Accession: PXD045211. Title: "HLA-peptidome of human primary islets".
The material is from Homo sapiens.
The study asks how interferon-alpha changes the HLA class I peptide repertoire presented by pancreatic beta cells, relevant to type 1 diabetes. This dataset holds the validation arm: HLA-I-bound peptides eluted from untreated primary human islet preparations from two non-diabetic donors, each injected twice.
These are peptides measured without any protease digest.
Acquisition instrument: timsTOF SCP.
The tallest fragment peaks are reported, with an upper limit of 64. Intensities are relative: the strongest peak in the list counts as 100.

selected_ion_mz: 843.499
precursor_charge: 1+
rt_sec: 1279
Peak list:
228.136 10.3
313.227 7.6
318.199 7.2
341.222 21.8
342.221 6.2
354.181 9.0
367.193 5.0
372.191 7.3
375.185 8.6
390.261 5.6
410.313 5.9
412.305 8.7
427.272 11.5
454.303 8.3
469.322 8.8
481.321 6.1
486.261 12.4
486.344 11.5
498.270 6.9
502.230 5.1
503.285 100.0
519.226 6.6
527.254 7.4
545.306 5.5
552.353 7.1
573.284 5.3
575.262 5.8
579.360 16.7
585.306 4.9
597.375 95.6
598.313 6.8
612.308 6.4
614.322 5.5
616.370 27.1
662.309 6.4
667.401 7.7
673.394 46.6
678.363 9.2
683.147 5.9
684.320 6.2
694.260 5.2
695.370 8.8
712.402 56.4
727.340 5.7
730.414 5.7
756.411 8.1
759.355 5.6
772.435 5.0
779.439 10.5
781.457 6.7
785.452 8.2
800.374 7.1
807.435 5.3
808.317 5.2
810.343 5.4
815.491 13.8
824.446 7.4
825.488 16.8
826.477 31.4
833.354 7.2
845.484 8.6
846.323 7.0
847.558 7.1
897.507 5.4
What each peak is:
y3+ +QDI 375.19
y4+ +K 503.29
y5+ +I 616.37
y6+ +G 673.39
b3+ +GLG 228.14
b4+ +I 341.22
b5+ +K 469.32
b6+ +Q 597.38
b7+ +D 712.40
y4-NH3+ 486.26
b6-H2O+ 579.36
b7-NH3+ 695.37
a4+ 313.23
p-H2O+ 825.49
p-NH3+ 826.48
internal KQD 372.19
internal GIKQ 427.27
b4+ 13C 342.22
Leading candidate: GLGIKQDI
Estimated confidence: 99%
Lower-ranked matches: n/a
PTMs: none; Formula: C37H66N10O12; Calculated monoisotopic mass: 842.4862 Da; Explained intensity: 61%; Cleavages seen: 6 of 7; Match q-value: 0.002; Protein: Protein sel-1 homolog 1 (SEL1L, Q9UBV2); Location: 677-684; Species: Homo sapiens; Residues the ladder does not order: G1-L2